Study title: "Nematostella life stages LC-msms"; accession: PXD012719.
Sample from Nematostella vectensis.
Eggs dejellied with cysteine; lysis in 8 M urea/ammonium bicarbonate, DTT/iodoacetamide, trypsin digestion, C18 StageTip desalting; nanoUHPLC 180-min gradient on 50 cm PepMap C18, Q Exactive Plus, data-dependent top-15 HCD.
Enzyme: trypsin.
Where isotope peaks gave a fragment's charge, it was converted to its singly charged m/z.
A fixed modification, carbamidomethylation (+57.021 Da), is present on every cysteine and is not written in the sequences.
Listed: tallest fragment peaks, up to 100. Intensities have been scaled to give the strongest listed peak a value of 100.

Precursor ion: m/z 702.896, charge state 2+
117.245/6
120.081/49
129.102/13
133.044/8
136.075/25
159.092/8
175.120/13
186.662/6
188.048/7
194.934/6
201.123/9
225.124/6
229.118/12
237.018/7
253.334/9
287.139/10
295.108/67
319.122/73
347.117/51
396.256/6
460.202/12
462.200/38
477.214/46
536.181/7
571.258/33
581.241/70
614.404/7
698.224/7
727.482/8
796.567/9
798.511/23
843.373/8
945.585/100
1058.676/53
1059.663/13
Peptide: CWIFALLNVIR
Confidence: very strong, 99%
Modifications: only the fixed ones
Molecular formula: C67H105N17O14S
Calculated mass: 1403.7748 Da
Explained intensity: 49%
Bonds covered: 6 of 10
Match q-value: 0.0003
Order taken from the database: C1-W2, L7-I10
Assignments:
945.585 → y8
319.122 → a2
1058.676 → y9
347.117 → b2
120.081 → Imm-F
798.511 → y7
175.120 → y1
460.202 → b3
727.482 → y6
133.044 → a1
159.092 → Imm-W
614.404 → y5